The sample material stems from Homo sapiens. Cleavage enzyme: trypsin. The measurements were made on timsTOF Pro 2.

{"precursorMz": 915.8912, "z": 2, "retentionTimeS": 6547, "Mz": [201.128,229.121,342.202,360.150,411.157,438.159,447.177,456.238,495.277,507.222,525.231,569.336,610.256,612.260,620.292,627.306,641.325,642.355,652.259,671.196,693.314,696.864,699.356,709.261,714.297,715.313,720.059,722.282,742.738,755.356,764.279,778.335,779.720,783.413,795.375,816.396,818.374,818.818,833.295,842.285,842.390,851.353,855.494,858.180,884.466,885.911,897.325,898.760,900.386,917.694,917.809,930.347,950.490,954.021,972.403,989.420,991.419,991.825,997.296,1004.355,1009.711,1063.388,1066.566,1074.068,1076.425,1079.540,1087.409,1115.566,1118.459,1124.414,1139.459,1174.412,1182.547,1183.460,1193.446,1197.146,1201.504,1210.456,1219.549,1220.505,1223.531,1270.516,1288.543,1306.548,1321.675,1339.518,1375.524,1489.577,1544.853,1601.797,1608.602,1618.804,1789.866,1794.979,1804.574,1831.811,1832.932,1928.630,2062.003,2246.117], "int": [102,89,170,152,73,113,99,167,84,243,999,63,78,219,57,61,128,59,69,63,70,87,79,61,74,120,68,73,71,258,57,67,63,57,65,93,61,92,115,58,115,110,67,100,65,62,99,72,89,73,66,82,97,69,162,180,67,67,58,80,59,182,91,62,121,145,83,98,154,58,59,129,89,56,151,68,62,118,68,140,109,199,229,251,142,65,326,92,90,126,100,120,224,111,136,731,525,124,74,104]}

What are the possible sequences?
DILNPDSSM[+15.9949]ETSPDFF
Confidence: 99%

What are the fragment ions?
y4 at 525.23; y12 at 1375.52; b7 at 755.36; b12 at 1306.55; y4-H2O at 507.22; b12-H2O at 1288.54; y5 at 612.26; b9 at 989.42; b3 at 342.20; b4 at 456.24; b9-NH3 at 972.40; b10 at 1118.46; y9 at 1076.43; b8 at 842.39; y13 at 1489.58; b2 at 229.12; b11-H2O at 1201.50